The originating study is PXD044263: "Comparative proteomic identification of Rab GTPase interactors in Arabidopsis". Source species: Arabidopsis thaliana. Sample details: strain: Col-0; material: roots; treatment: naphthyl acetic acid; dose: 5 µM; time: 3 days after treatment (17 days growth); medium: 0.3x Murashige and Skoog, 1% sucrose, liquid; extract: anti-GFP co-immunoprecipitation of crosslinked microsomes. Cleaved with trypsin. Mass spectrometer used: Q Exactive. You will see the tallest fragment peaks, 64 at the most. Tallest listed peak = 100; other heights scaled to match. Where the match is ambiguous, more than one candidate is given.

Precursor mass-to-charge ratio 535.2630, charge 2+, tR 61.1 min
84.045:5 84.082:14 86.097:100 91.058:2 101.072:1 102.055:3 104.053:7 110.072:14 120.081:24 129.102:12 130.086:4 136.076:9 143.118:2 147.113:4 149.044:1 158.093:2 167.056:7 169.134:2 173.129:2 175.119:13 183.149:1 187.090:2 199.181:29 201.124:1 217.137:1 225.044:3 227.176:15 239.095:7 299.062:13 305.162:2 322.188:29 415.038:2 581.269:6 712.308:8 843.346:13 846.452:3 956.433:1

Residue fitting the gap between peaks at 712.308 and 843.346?
Taking the difference yields 131.038, in agreement with methionine (M), residue mass 131.040.

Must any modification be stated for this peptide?
No modifications to list.

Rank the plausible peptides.
ILMMSGDFR
Confidence: 99%
Close rivals: none

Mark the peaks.
86.097 imm L/I; 104.053 imm M; 120.081 imm F; 158.093 y1-NH3; 175.119 y1; 199.181 a2; 227.176 b2; 305.162 y2-NH3; 322.188 y2; 581.269 y5; 712.308 y6; 843.346 y7; 956.433 y8